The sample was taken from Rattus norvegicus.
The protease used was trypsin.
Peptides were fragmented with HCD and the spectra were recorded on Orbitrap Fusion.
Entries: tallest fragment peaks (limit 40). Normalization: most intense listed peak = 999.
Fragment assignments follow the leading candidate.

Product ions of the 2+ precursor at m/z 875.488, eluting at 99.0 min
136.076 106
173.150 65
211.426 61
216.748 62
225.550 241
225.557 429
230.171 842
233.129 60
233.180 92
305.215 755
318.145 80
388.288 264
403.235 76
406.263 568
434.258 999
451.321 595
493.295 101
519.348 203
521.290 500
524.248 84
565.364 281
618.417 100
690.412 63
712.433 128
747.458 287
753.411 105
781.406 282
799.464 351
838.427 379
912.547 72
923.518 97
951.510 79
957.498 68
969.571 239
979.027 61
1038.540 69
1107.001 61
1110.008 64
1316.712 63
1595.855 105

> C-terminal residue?
K, that is, lysine.

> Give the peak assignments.
136.076  immonium Y
305.215  intact tag
318.145  int(PYG)
406.263  a1
434.258  b1
451.321  y1
493.295  a2
521.290  b2
565.364  y2
712.433  y3
753.411  a4
781.406  b4
799.464  y4
838.427  b5
912.547  y5
923.518  a6
951.510  b6
969.571  y6
1038.540  b7
1316.712  y9

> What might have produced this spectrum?
[TMTpro]-ESPYGLSFNK[TMTpro], firm, 99%

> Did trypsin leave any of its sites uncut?
It has none.